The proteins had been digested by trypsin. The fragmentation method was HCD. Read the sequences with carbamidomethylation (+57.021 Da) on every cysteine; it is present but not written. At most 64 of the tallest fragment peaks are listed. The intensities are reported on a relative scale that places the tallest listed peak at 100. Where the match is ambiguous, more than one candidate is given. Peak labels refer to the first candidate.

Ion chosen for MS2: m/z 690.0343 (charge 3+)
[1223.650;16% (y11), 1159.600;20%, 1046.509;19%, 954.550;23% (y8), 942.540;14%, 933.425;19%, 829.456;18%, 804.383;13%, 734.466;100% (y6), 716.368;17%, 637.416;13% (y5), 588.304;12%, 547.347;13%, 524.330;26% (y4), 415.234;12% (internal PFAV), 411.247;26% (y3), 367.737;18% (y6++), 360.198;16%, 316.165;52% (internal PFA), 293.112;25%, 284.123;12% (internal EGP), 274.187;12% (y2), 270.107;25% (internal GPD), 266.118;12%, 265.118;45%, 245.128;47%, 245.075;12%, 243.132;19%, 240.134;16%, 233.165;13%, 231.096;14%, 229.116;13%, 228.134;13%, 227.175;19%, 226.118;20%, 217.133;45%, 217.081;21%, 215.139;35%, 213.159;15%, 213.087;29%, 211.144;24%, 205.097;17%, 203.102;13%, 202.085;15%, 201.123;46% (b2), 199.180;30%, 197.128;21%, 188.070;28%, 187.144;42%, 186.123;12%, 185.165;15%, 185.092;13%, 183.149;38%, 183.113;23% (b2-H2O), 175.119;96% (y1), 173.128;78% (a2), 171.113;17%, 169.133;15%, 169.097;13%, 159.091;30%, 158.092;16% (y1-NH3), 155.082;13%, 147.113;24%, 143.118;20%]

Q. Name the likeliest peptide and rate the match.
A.
  SLPFAVTEGPDGYPLIHVR, probability 0.99